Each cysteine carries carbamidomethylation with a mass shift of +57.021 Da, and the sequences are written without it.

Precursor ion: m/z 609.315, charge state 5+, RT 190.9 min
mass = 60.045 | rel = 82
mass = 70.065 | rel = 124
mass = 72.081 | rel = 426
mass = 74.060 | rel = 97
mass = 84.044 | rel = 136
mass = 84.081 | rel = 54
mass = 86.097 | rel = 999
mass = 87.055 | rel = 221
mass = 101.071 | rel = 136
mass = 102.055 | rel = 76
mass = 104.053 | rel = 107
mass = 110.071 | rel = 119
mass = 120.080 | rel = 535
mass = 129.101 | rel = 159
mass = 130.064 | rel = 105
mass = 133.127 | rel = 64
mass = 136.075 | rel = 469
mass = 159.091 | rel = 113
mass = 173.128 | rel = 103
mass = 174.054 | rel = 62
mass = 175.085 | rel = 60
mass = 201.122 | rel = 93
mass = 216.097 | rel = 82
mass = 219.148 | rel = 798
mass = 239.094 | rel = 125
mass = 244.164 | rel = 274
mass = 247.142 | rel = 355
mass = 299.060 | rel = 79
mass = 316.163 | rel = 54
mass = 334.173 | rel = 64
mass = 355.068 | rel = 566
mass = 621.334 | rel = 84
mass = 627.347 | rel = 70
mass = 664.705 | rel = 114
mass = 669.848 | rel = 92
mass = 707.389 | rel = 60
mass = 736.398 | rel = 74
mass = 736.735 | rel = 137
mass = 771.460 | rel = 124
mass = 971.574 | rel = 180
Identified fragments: [(664.71, "y17(3+)"), (707.39, "y18(3+) +Q"), (736.40, "y19(3+) +S"), (101.07, "a1"), (60.05, "immonium S"), (70.07, "immonium P"), (72.08, "immonium V"), (74.06, "immonium T"), (84.04, "immonium E-H2O"), (84.08, "immonium K-NH3"), (86.10, "immonium L/I"), (87.06, "immonium N"), (102.06, "immonium E"), (104.05, "immonium M"), (120.08, "immonium F"), (136.08, "immonium Y"), (736.74, "y19(3+) isotope")]
ID: QAYTGNNSSQIQAAMKGFEEVIKKFPR
Probability: 0.60
Other contenders: none of these, 0.40
Observed mass: 3041.539 Da

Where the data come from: The sample was obtained from Homo sapiens. Recorded for this sample: strain: U2OS; material: cells; method: SILAC labelling, Q Exactive. Proteolysis was carried out with trypsin. Fragmentation method: HCD.